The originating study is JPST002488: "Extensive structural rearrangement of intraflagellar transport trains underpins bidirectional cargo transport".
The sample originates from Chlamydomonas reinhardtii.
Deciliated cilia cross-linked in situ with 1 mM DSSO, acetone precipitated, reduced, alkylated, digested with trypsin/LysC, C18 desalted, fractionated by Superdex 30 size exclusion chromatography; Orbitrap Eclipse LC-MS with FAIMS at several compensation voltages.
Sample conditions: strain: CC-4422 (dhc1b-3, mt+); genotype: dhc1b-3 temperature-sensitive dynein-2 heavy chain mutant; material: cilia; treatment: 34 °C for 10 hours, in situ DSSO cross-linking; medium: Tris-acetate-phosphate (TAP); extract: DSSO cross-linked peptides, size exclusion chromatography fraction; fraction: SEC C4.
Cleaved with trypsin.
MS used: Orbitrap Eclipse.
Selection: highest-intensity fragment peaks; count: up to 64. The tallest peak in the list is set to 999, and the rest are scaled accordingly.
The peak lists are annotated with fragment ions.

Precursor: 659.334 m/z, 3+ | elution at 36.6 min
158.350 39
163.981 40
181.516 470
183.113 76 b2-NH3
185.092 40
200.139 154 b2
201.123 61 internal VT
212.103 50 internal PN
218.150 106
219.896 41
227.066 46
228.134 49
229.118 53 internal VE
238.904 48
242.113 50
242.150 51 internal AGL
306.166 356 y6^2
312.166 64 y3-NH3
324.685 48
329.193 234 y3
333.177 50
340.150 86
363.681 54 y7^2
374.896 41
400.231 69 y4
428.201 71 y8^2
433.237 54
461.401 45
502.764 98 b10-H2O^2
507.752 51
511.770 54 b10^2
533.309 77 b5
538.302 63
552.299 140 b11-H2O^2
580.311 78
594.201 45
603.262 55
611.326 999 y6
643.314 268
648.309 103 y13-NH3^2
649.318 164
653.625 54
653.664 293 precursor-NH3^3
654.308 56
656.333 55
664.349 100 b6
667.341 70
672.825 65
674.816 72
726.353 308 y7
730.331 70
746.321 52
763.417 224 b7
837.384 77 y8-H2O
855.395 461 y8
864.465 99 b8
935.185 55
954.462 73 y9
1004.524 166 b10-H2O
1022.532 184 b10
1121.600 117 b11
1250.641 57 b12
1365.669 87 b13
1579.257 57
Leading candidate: KAGLYMVTGTVEDPNAPGR
Est. probability: 99%
Mods: none
Calculated mass: 1974.9833 Da
Intensity explained: 66%
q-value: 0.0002
Observed mass: 1974.980 Da